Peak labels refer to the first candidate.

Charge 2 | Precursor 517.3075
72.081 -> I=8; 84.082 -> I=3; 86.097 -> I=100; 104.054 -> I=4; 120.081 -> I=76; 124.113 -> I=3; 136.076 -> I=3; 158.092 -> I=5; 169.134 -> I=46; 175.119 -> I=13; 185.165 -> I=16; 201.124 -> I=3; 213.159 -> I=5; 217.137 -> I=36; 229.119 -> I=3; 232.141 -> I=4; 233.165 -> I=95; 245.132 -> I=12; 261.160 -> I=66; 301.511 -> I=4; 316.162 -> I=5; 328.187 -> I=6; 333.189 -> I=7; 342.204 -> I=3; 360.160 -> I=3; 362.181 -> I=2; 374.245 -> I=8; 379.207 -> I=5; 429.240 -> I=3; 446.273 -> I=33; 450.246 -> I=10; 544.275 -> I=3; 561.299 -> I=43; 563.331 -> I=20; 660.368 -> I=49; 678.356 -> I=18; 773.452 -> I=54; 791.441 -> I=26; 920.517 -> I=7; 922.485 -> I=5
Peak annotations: 175.119 y1, 232.141 y2, 333.189 y3, 446.273 y4, 561.299 y5, 660.368 y6, 773.452 y7, 920.517 y8, 261.160 b2, 374.245 b3, 158.092 y1-NH3, 316.162 y3-NH3, 544.275 y5-NH3, 233.165 a2, 185.165 LV-CO internal, 201.124 DL-CO internal, 213.159 LV internal, 229.119 DL internal, 328.187 LVD internal, 72.081 imm. V, 86.097 imm. L/I, 120.081 imm. F
Likeliest peptide: LFLVDLTGR
How sure: near certain, 99%
Other contenders: none in contention
PTMs: none
Calculated mass: 1032.5968 Da
Mass error: +3.5 ppm
Share of listed intensity explained: 75%
Bond coverage: 8 of 8
Order taken from the database: none
Probable second peptide in the scan: LMLDIAGFR, 2+, precursor 518.29. Ions: 245.132 b2, 379.207 y3, 450.246 y4, 563.331 y5, 678.356 y6, 791.441 y7, 922.485 y8

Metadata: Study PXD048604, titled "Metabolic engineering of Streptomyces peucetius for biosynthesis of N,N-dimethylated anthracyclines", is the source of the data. Organism(s): Streptomyces peucetius subsp. caesius. Proteolytic enzyme: trypsin. MS/MS on Q Exactive HF, fragmentation by HCD.